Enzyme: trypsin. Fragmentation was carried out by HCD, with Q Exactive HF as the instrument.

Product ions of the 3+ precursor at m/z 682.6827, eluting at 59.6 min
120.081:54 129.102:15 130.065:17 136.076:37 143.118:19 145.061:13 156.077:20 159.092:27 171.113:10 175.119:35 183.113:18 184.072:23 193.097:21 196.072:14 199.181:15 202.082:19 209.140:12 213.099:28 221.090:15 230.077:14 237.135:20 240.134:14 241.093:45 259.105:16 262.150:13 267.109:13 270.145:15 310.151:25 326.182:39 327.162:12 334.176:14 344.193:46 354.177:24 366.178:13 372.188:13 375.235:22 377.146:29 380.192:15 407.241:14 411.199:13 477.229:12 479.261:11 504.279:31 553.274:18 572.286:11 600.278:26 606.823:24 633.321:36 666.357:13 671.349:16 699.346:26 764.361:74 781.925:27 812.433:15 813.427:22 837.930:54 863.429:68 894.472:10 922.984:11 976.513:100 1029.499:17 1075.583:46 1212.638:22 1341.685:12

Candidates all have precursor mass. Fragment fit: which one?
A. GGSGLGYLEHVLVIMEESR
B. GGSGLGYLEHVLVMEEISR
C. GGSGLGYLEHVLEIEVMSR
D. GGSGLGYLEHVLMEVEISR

B: GGSGLGYLEHVLVMEEISR.

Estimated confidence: 99%
Matched peaks: 136.076 = Imm-Y, 143.118 = int(GL-CO), 145.061 = int(GS), 171.113 = int(GL), 175.119 = y(1), 184.072 = b(3)-H2O, 193.097 = int(GY-CO), 202.082 = b(3), 209.140 = int(HV-CO), 221.090 = int(GY), 237.135 = int(HV), 241.093 = b(4)-H2O, 259.105 = b(4), 262.150 = y(2), 267.109 = int(EH), 334.176 = int(LGY), 344.193 = a(5), 354.177 = b(5)-H2O, 366.178 = int(EHV), 372.188 = b(5), 375.235 = y(3), 380.192 = int(LEH), 411.199 = b(6)-H2O, 477.229 = b(10)-H2O++, 479.261 = int(LEHV), 504.279 = y(4), 606.823 = y(10)++, 633.321 = y(5), 671.349 = y(11)++, 764.361 = y(6), 837.930 = y(14)++, 863.429 = y(7), 894.472 = y(15)++, 922.984 = y(16)++, 976.513 = y(8), 1075.583 = y(9), 1212.638 = y(10), 1341.685 = y(11)